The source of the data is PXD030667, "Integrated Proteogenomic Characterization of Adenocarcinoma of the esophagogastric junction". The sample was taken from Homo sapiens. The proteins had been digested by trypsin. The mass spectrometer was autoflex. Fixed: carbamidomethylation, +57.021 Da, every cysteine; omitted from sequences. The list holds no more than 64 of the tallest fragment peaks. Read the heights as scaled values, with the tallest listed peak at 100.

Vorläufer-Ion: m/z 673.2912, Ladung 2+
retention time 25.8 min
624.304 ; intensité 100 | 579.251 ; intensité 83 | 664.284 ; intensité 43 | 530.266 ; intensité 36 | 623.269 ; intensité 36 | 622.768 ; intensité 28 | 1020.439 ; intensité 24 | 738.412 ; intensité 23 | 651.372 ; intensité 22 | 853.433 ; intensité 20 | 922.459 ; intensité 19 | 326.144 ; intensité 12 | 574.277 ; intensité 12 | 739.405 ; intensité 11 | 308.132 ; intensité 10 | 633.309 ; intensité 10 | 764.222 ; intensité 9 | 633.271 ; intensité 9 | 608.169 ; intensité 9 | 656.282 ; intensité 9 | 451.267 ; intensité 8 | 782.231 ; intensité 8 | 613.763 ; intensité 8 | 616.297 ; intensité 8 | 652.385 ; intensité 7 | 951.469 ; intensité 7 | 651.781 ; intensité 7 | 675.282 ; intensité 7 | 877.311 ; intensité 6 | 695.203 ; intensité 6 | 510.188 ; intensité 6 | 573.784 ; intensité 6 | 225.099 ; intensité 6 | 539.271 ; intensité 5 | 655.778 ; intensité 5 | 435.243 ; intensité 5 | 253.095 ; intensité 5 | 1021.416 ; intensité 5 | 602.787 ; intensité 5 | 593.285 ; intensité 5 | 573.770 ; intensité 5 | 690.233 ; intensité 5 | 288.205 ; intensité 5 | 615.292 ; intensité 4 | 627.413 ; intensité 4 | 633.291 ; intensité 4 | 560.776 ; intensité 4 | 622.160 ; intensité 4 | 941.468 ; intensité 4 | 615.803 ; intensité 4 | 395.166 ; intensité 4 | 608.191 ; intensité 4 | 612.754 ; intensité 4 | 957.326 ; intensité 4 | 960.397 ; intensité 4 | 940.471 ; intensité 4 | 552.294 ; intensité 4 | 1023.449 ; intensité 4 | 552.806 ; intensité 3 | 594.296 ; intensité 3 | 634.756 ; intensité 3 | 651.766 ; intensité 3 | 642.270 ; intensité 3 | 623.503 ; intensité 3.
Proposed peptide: TSHS[+79.9663]DSSIYLR, 0.99
Elemental formula: C53H85N16O23P
Calculated mass: 1344.5711 Da
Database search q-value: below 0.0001
From protein: Calmin (CLMN, Q96JQ2)
Position in protein: 904-914
Species: Homo sapiens
Marked peaks:
ion	m/z
y2 +LR	288.205
y3 +Y	451.267
y5 +SI	651.372
y6 +S	738.412
y7 +D	853.433
y8 +S[+79.9663]	1020.439
y9(2+) +H	579.251
y10(2+) +S	622.768
b3 +TSH	326.144
b5 +S[+79.9663]D	608.169
b6 +S	695.203
b7 +S	782.231
y8-H3PO4	922.459
y9-H3PO4(2+)	530.266
y10-H3PO4(2+)	573.784
y10-H2O(2+)	613.763
b3-H2O	308.132
b4-H3PO4	395.166
b5-H3PO4	510.188
b7-H2O	764.222
b8-H2O	877.311
b9-H3PO4	960.397
parent-H3PO4(2+)	624.304
parent-H2O(2+)	664.284
internal-SH	225.099
y10(2+) 13C	623.269